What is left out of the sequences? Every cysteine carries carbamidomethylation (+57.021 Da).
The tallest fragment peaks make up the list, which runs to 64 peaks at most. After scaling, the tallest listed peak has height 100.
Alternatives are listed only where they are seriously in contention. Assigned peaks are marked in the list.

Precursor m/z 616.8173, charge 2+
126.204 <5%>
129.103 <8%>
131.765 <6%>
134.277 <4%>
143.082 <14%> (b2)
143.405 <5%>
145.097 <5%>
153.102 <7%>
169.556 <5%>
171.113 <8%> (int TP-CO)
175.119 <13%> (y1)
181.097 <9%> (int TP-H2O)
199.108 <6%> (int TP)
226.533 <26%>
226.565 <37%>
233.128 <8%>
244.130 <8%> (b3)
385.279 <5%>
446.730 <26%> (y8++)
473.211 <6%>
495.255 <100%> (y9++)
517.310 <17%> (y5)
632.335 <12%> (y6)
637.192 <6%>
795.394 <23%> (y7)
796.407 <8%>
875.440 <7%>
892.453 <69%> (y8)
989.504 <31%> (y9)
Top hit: AATPPYDGTLAR
P(correct): 99%
Modified residues: none; Formula: C54H85N15O18; Calculated mass: 1231.6197 Da; Explained intensity: 70%; Bond coverage: 7 of 11; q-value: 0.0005; Cleavage: one end was not made by the enzyme

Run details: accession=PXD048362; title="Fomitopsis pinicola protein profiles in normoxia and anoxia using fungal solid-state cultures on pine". Origin (species): Fomitopsis pinicola. The digest was prepared with trypsin. The spectra were recorded on Orbitrap Exploris 480.